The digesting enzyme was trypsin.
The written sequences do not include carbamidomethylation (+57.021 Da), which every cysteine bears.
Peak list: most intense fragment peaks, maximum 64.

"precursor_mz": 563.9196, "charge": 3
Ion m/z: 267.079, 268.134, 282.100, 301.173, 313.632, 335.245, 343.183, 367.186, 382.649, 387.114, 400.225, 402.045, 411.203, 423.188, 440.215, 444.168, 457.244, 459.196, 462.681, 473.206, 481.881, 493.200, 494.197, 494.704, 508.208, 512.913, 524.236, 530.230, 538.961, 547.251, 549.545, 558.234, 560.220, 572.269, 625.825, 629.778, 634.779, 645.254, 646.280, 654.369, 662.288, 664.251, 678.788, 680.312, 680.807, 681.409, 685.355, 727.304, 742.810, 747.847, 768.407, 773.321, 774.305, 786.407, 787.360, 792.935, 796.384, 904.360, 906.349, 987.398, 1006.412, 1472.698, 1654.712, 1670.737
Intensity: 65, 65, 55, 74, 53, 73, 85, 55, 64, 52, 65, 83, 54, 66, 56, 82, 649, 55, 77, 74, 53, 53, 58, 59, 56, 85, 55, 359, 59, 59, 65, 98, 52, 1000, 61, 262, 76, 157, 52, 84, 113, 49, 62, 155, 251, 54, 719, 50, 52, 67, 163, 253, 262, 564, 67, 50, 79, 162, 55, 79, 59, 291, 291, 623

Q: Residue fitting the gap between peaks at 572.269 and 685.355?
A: The match is leucine or isoleucine (L/I): gap 113.086, residue mass 113.084.

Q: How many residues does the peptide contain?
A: 15 residues long.

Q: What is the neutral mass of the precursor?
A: 1688.737 Da, from (m/z − 1.00728) × 3.

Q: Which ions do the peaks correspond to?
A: y6++ 343.183, y3+ 400.225, y4-NH3+ 440.215, b8-NH3++ 444.168, y4+ 457.244, b4+ 473.206, b9-H2O++ 494.197, b9-NH3++ 494.704, b5+ 530.230, precursor-NH3+++ 558.234, y5+ 572.269, b6+ 645.254, y6+ 685.355, y7-H2O+ 768.407, b7+ 773.321, y7+ 786.407, b8+ 904.360, b9-H2O+ 987.398

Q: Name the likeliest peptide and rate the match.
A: HAYTGDQMTLDGPQR
Probability: 99%
Not ruled out: none in contention

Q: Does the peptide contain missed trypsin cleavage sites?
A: None were missed.

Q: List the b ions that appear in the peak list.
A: b4, b5, b6, b7 and b8.